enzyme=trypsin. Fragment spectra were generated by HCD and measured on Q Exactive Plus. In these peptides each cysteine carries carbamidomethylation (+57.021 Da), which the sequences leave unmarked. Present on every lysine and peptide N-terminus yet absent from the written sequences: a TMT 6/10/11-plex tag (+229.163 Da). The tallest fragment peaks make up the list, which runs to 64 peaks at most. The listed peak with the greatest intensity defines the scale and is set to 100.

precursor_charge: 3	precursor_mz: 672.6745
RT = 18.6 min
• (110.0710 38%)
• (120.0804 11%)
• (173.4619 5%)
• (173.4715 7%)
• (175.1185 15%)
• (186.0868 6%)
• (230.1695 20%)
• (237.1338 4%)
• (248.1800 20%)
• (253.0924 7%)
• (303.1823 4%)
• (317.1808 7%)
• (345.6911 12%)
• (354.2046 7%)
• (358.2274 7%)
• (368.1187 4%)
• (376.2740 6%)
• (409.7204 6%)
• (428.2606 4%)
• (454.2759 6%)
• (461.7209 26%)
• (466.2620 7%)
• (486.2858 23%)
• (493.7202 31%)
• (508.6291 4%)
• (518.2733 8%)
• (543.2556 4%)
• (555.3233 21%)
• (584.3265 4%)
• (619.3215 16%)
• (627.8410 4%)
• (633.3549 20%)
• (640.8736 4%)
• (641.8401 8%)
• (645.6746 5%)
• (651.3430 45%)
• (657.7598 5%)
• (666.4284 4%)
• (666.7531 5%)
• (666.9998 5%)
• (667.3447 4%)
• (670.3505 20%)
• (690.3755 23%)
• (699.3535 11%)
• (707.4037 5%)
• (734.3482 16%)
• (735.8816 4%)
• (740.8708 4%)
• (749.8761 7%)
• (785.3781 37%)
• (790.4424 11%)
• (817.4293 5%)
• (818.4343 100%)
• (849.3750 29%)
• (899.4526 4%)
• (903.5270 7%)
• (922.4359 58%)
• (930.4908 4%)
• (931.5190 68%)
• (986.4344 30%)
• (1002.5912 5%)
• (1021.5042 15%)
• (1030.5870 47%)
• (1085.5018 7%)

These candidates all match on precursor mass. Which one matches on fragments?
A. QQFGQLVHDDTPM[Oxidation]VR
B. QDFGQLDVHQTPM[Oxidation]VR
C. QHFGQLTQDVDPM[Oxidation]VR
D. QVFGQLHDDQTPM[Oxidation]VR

Candidate A. b and y ions that find a matching peak: 20 for A, 7 for B, 4 for C and 6 for D.

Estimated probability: 99%
What each peak is:
110.0710: H immonium
120.0804: F immonium
175.1185: y1
186.0868: int(GQ)
230.1695: cleaved tag
237.1338: int(VH)
253.0924: int(HD)
358.2274: b1
368.1187: int(HDD)
454.2759: y4-CH4SO
461.7209: y8-CH4SO++
486.2858: b2
493.7202: y8++
518.2733: y4
543.2556: y9++
555.3233: y5-CH4SO
584.3265: b8++
619.3215: y5
633.3549: b3
641.8401: b9++
651.3430: precursor-CH4SO+++
666.9998: precursor-NH3+++
670.3505: y6-CH4SO
690.3755: b4
699.3535: b10++
734.3482: y6
740.8708: b11-H2O++
749.8761: b11++
785.3781: y7-CH4SO
790.4424: a5
818.4343: b5
849.3750: y7
903.5270: a6
922.4359: y8-CH4SO
931.5190: b6
986.4344: y8
1002.5912: a7
1021.5042: y9-CH4SO
1030.5870: b7
1085.5018: y9